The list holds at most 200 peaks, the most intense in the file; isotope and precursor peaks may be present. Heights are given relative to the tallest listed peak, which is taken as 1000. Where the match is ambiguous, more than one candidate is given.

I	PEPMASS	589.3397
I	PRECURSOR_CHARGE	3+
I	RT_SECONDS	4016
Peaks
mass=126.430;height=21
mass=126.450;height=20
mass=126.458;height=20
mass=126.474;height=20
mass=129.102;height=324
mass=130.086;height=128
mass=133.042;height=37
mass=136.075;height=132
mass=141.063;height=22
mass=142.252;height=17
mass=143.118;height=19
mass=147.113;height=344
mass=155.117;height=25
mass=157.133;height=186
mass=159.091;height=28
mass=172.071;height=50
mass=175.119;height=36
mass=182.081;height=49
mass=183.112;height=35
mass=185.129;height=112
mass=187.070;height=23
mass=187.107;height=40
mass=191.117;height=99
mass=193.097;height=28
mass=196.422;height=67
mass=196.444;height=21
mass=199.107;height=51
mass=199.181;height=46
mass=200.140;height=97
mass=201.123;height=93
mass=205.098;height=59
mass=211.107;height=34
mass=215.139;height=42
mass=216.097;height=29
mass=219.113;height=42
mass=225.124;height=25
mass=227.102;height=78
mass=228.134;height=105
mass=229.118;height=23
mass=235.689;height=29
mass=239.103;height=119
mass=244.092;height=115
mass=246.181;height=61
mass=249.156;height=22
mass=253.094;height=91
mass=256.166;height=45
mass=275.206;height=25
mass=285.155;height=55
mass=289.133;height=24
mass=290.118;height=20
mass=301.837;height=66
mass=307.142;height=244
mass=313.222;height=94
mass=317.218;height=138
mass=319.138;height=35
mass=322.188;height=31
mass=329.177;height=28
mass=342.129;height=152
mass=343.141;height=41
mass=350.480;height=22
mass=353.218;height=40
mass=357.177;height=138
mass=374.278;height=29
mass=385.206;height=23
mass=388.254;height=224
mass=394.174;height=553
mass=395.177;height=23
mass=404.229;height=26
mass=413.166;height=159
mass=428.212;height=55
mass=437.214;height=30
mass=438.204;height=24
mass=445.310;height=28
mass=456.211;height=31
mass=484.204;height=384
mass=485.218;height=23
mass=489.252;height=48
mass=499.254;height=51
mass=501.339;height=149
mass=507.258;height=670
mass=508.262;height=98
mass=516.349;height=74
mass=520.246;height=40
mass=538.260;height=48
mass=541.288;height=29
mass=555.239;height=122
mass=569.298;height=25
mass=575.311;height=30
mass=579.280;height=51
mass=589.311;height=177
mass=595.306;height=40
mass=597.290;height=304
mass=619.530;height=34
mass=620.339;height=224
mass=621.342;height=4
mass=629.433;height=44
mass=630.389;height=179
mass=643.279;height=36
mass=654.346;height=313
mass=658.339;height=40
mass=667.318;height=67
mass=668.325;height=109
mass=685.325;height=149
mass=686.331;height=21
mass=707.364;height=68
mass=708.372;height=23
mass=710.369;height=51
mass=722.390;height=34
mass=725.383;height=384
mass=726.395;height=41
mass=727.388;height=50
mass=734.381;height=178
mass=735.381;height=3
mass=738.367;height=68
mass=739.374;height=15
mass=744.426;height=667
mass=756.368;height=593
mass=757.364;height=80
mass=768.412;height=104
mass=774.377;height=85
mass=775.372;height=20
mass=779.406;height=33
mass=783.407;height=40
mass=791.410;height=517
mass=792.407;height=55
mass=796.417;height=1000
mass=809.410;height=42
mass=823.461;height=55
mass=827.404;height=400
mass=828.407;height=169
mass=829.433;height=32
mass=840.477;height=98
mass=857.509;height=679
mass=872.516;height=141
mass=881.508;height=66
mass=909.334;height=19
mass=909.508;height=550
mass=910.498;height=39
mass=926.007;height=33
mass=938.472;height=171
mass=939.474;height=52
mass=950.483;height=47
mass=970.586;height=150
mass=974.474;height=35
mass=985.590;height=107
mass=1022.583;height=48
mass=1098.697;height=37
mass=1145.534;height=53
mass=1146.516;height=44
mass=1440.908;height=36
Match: KIAPEDAAILNELAAVK
Probability: 98%
Mods: none | Formula: C79H136N20O25 | Monoisotopic mass: 1764.9985 Da | Bond coverage: 12 of 16 | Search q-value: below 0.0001 | Species: Sordaria macrospora | Observed mass: 1764.997 Da | Residues the ladder does not order: K1-A3, P4-D6
Fragment assignments: 147.113 is y1, 246.181 is y2, 317.218 is y3, 388.254 is y4, 501.339 is y5, 630.389 is y6, 744.426 is y7, 857.509 is y8, 970.586 is y9, 727.388 is y14++, 313.222 is b3, 654.346 is b6, 725.383 is b7, 796.417 is b8, 909.508 is b9, 1022.583 is b10, 129.102 is y1-H2O, 130.086 is y1-NH3, 840.477 is y8-NH3, 707.364 is b7-H2O, 779.406 is b8-NH3, 881.508 is a9, 256.166 is internal AAI, 342.129 is internal PED, 357.177 is internal LNE, 385.206 is internal ELAA, 413.166 is internal APED, 428.212 is internal NELA, 484.204 is internal PEDAA, 597.290 is internal PEDAAI, 708.372 is b7-H2O 13C
Likely co-fragmented peptide: ALHDTFAAFGNILSC[+57.0215]K (3+), giving 185.129 is b2, 307.142 is y2, 322.188 is b3, 394.174 is y3, 437.214 is b4, 507.258 is y4, 538.260 is b5, 620.339 is y5, 685.325 is b6, 734.381 is y6, 756.368 is b7, 791.410 is y7, 827.404 is b8, 938.472 is y8, 974.474 is b9, 1145.534 is b11

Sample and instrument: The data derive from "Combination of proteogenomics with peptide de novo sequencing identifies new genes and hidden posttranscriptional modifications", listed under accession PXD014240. The sample material stems from Sordaria macrospora. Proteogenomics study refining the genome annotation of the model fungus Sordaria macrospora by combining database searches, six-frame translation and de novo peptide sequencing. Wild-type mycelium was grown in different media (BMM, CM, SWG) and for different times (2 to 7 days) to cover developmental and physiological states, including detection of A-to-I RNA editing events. Digestion enzyme: trypsin.